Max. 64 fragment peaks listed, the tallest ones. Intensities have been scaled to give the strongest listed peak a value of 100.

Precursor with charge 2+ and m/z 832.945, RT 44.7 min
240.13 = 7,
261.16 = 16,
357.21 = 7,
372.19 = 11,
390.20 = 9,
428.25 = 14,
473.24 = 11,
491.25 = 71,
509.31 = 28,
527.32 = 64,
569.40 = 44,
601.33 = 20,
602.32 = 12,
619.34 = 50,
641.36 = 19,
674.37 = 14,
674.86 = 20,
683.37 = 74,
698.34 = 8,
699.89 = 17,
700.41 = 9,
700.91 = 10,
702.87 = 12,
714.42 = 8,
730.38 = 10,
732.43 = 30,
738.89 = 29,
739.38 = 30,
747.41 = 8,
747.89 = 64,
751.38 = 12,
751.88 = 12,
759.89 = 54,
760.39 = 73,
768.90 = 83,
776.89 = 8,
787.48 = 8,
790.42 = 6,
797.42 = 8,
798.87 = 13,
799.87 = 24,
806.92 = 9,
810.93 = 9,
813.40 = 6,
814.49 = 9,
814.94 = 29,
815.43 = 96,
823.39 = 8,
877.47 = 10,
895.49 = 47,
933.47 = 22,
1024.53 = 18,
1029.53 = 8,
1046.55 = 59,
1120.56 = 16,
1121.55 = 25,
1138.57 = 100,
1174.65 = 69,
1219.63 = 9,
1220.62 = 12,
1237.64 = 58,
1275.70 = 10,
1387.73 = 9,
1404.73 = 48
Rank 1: AVEKVNEYLKTENK, probability 99%
Chemical formula: C73H121N19O25
Neutral mass: 1663.875 Da
Residues whose order the peaks leave open: none
Marked peaks: 261.16 -> y2 | 390.20 -> y3 | 491.25 -> y4 | 619.34 -> y5 | 732.43 -> y6 | 895.49 -> y7 | 1024.53 -> y8 | 1138.57 -> y9 | 1237.64 -> y10 | 683.37 -> y11^2+ | 747.89 -> y12^2+ | 797.42 -> y13^2+ | 428.25 -> b4 | 527.32 -> b5 | 641.36 -> b6 | 933.47 -> b8 | 1046.55 -> b9 | 1174.65 -> b10 | 1275.70 -> b11 | 1404.73 -> b12 | 702.87 -> b12^2+ | 759.89 -> b13^2+ | 372.19 -> y3-H2O | 473.24 -> y4-H2O | 601.33 -> y5-H2O | 602.32 -> y5-NH3 | 714.42 -> y6-H2O | 877.47 -> y7-H2O | 1120.56 -> y9-H2O | 1121.55 -> y9-NH3 | 1219.63 -> y10-H2O | 1220.62 -> y10-NH3 | 674.37 -> y11-H2O^2+ | 674.86 -> y11-NH3^2+ | 738.89 -> y12-H2O^2+ | 739.38 -> y12-NH3^2+ | 509.31 -> b5-H2O | 1029.53 -> b9-NH3 | 751.38 -> b13-NH3^2+ | 357.21 -> int(VEK) | 751.88 -> b13-NH3^2+ M+1 | 760.39 -> b13^2+ M+1

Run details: The study develops a proteomic stable isotope probing method that identifies and quantifies 15N incorporation into thousands of proteins from microbial community samples. It was validated with acid mine drainage biofilm standards of known 15N enrichment and then used to follow 15N flow from established into regrowing biofilms over time. These runs are repeat injections of one dynamic SIP sample at the first time point. Enzyme used for proteolysis: trypsin. The mass spectrometer used was LTQ Orbitrap Velos, with CID as the fragmentation method.